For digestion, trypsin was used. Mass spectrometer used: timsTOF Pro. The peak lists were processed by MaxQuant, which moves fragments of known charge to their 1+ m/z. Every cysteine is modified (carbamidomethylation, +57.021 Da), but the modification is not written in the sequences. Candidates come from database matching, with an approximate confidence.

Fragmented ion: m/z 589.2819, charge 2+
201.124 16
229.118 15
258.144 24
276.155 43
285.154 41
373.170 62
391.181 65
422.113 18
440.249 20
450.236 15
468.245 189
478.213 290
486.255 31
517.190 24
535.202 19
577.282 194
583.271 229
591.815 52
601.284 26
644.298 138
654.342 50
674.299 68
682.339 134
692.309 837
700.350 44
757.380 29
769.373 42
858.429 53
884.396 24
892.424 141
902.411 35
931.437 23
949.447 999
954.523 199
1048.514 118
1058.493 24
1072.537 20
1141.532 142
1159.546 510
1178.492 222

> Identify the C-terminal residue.
K = lysine.

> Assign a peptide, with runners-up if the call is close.
EVGK(+72.02)DVSDEK
Match confidence: high
Not ruled out: none

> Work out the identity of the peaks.
276.155 = y2; 391.181 = y3; 478.213 = y4; 577.282 = y5; 692.309 = y6; 892.424 = y7; 949.447 = y8; 1048.514 = y9; 229.118 = b2; 486.255 = b4; 601.284 = b5; 700.350 = b6; 902.411 = b8; 373.170 = y3-H2O; 674.299 = y6-H2O; 931.437 = y8-H2O; 468.245 = b4-H2O; 583.271 = b5-H2O; 682.339 = b6-H2O; 769.373 = b7-H2O; 884.396 = b8-H2O; 201.124 = a2; 258.144 = a3